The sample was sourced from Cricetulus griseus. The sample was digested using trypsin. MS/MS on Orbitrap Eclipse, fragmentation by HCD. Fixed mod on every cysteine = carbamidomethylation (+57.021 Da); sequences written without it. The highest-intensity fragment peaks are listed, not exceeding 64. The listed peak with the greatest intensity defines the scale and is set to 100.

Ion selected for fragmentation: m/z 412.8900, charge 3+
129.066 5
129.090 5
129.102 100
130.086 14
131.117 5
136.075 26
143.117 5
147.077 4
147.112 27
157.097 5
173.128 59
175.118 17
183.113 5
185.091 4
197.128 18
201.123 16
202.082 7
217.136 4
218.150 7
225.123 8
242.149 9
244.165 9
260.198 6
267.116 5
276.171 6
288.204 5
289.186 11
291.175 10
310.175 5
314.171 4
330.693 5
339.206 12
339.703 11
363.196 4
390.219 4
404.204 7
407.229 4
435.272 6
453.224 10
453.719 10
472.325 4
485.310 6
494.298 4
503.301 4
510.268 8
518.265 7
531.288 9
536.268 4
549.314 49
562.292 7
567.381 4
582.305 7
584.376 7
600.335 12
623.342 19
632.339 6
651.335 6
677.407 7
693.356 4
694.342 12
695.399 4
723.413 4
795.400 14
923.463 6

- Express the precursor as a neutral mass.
  1235.648 Da, which is the difference m/z − 1.00728 multiplied by 3.

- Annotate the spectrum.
    175.118 y1
  503.301 y4
  632.339 y5
  795.400 y6
  923.463 y7
  562.292 y9++
  201.123 b2
  453.224 y7-H2O++
  453.719 y7-NH3++
  510.268 y8-NH3++
  183.113 b2-H2O
  173.128 a2
  136.075 imm. Y

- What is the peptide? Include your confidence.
  LSLQYEEAKR (99%)

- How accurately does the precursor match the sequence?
  Calc. m/z 412.8909, error -2.3 ppm.

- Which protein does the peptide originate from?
  Protein WWC2 isoform X2 (Wwc2, A0A8C2MD22), residues 308 to 317 (shared; other genes: 1).